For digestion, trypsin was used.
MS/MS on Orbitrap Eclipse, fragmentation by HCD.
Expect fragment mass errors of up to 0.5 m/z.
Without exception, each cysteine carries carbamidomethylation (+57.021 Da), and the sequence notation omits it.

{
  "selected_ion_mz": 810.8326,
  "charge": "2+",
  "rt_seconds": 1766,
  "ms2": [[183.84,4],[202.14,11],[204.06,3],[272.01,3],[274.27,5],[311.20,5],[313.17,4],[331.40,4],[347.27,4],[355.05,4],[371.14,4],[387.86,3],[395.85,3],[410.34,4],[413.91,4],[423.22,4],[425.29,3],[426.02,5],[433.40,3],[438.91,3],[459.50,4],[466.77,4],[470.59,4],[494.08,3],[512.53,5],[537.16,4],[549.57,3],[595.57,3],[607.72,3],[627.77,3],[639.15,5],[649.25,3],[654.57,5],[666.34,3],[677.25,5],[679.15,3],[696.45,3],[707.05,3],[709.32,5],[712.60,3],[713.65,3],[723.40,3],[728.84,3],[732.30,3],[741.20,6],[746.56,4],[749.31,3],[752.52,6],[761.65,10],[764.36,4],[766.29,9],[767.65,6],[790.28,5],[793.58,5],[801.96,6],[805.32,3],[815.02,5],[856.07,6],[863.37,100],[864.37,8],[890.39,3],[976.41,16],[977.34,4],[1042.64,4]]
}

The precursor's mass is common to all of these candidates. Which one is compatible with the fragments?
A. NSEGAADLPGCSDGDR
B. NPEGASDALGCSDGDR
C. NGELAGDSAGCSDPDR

Best fit: A

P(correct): 99%
Labelled peaks: 863.37 [y8+], 976.41 [y9+], 202.14 [b2+], 766.29 [y7+], 864.37 [y8+ isotope], 709.32 [y6+], 371.14 [b4-NH3+], 977.34 [y9+ isotope], 313.17 [b3-H2O+], 347.27 [y3+], 749.31 [y7-NH3+]